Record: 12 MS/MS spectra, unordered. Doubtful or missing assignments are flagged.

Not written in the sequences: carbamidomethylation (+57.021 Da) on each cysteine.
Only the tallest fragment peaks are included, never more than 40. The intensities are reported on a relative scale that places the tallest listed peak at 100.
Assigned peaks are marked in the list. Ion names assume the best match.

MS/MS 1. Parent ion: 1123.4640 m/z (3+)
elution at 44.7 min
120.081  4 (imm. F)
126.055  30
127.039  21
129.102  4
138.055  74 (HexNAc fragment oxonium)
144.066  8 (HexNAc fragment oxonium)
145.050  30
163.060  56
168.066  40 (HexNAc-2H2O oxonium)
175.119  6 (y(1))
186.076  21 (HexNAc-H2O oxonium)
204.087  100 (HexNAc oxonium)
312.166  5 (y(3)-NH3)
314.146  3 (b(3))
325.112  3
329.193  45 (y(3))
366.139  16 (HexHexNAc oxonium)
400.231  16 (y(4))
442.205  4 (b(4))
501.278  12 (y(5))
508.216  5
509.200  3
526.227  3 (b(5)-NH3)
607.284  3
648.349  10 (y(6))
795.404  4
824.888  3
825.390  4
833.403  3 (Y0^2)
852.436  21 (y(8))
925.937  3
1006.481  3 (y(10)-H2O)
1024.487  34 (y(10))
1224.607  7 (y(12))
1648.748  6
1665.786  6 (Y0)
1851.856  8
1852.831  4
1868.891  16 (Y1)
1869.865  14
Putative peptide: QAN(+1702.58)QTVGDGFFTAPGR (prob. 0.90)
Monoisotopic mass: 3367.3720 Da
Precursor mass error: -0.5 ppm
Share of listed intensity explained: 69%
Bond coverage: 9 of 15

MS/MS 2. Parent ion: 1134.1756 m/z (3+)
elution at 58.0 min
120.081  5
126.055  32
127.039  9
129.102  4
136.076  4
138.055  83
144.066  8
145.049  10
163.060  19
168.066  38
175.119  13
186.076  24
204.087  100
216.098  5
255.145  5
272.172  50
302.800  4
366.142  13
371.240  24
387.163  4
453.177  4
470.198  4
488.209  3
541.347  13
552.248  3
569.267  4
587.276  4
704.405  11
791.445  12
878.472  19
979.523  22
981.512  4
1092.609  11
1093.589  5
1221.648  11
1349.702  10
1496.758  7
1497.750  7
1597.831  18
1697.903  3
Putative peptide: no reliable match

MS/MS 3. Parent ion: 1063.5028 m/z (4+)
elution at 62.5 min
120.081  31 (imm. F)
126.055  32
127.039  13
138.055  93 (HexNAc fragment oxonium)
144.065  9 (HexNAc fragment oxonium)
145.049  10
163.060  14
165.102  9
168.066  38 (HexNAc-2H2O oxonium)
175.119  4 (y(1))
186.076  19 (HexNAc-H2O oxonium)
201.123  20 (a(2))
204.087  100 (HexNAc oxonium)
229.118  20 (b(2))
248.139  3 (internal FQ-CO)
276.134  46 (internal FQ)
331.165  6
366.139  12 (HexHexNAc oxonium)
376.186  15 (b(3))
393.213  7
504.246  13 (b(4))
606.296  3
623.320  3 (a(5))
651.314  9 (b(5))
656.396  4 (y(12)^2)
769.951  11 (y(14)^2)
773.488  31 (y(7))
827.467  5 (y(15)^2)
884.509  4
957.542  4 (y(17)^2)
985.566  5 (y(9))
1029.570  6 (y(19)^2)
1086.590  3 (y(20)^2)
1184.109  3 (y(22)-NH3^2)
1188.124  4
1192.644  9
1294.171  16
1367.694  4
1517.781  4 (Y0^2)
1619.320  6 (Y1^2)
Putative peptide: DIFQFPDN(+1216.42)GSFIDNIAVRPDGTLLLTR (prob. 0.90)
Monoisotopic mass: 4249.9789 Da
Precursor mass error: +0.8 ppm
Share of listed intensity explained: 80%
Bond coverage: 13 of 26

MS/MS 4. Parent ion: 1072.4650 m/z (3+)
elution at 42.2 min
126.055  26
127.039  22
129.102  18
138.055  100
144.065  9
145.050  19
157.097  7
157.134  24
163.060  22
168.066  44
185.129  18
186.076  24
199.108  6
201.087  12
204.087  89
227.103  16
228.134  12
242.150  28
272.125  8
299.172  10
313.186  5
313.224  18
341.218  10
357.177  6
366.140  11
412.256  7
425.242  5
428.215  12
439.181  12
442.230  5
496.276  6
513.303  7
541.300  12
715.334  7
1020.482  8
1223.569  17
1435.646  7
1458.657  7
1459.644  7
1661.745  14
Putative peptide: none found

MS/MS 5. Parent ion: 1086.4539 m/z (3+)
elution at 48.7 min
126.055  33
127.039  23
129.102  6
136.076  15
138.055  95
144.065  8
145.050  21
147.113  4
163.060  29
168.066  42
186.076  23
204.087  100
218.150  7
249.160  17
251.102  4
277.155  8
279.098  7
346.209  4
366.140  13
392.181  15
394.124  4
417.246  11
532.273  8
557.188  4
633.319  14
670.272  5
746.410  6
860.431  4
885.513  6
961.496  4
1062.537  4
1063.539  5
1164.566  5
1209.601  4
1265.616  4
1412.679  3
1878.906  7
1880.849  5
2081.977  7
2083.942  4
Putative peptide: no reliable match

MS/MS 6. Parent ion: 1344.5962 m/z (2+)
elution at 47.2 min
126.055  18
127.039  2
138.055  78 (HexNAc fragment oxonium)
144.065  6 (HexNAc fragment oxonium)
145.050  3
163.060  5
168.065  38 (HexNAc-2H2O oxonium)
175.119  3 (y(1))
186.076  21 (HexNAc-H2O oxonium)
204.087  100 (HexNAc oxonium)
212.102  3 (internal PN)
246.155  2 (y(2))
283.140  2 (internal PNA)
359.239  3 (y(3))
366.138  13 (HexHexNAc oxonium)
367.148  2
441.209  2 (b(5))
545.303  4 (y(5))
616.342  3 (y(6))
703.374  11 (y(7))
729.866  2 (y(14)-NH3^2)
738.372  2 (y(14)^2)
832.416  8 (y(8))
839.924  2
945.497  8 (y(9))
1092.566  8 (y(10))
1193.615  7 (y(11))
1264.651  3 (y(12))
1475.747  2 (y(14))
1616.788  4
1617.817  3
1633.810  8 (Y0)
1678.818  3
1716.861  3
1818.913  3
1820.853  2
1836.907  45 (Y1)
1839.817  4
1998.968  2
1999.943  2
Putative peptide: ASPN(+1054.37)ATFLESAGEIAR (prob. 0.90)
Monoisotopic mass: 2687.1808 Da
Precursor mass error: -1.1 ppm
Share of listed intensity explained: 87%
Bond coverage: 12 of 15

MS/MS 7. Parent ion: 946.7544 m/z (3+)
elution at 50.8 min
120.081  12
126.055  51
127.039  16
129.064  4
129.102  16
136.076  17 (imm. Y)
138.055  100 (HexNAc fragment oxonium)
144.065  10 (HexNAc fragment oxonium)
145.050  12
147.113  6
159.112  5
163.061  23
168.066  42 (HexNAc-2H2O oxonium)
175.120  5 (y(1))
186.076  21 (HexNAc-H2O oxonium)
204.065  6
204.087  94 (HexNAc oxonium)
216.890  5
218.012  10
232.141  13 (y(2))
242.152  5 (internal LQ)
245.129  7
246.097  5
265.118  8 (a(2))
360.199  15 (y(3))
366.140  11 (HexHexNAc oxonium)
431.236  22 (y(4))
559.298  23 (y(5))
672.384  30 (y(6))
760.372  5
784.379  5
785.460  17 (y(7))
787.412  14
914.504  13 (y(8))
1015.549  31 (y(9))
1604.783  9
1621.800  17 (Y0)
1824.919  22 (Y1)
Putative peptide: EYSN(+1216.42)ITEILQAQGR (prob. 0.90)
Monoisotopic mass: 2837.2336 Da
Precursor mass error: +2.7 ppm
Share of listed intensity explained: 71%
Bond coverage: 9 of 13

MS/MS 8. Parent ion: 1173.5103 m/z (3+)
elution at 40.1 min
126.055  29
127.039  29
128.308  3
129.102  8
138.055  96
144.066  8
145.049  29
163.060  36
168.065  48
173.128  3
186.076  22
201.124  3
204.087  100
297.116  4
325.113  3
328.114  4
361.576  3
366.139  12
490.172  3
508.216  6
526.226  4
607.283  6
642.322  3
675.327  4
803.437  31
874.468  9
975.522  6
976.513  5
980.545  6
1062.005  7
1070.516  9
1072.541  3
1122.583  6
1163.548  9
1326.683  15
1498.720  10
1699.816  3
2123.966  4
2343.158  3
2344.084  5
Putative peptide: no reliable match

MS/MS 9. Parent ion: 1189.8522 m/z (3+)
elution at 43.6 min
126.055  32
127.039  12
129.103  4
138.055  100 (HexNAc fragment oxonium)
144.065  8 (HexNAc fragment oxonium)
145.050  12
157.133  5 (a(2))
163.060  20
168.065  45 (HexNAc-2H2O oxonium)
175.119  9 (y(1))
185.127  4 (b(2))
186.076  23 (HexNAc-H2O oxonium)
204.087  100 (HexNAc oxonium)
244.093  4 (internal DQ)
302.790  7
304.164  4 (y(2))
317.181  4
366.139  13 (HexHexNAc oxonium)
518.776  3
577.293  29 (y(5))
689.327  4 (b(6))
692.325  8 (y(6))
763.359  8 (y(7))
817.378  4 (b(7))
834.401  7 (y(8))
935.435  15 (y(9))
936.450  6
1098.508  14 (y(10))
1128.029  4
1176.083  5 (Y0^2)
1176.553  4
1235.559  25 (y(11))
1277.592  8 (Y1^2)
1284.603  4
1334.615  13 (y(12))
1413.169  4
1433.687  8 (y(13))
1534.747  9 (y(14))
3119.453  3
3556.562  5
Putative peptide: LADQFN(+1216.42)QTVVHYTAADSSVER (prob. 0.90)
Monoisotopic mass: 3566.5418 Da
Precursor mass error: -2.0 ppm
Share of listed intensity explained: 79%
Bond coverage: 14 of 20

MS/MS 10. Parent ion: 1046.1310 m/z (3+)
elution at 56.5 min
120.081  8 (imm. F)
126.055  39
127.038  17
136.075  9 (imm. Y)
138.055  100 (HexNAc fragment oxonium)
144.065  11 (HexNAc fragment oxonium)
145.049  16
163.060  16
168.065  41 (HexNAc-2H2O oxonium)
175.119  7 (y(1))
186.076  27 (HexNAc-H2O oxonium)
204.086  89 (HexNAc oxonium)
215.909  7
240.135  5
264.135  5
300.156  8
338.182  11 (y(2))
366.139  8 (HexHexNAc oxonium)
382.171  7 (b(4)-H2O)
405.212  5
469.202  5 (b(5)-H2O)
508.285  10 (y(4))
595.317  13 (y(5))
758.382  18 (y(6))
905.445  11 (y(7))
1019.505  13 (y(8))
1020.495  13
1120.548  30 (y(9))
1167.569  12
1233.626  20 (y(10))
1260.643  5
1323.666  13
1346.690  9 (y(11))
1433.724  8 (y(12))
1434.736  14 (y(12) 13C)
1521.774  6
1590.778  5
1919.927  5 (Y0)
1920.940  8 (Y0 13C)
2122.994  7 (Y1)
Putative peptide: EGVN(+1216.42)SSLLTNFYSGIYR (prob. 0.90)
Monoisotopic mass: 3135.3654 Da
Precursor mass error: +1.9 ppm
Share of listed intensity explained: 74%
Bond coverage: 11 of 16

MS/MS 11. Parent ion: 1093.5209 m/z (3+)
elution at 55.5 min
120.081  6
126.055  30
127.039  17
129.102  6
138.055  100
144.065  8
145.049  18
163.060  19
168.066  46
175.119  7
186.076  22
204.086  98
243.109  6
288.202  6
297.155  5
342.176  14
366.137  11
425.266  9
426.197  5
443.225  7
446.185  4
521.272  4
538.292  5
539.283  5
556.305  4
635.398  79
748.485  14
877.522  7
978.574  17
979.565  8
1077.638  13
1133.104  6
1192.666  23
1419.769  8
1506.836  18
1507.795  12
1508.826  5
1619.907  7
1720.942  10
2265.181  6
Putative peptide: no peptide assigned

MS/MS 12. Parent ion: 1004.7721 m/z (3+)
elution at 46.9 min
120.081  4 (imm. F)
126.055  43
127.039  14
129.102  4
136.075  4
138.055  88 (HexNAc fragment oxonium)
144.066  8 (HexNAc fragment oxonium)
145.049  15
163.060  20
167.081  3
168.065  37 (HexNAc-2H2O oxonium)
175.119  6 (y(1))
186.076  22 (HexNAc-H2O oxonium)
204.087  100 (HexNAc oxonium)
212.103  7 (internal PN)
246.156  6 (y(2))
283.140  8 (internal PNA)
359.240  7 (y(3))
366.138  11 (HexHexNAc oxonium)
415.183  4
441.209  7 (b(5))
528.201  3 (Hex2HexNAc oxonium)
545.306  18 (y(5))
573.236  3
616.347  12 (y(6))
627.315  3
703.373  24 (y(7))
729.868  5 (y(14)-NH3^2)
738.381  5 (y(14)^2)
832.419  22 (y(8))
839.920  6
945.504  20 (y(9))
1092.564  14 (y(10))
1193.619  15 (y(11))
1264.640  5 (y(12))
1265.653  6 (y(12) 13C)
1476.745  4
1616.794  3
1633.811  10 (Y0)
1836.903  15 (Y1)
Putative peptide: ASPN(+1378.48)ATFLESAGEIAR (prob. 0.90)
Monoisotopic mass: 3011.2864 Da
Precursor mass error: +2.7 ppm
Share of listed intensity explained: 79%
Bond coverage: 12 of 15

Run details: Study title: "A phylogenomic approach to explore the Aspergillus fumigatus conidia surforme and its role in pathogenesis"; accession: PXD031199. The proteins had been digested by trypsin. Acquisition was done on Q Exactive HF.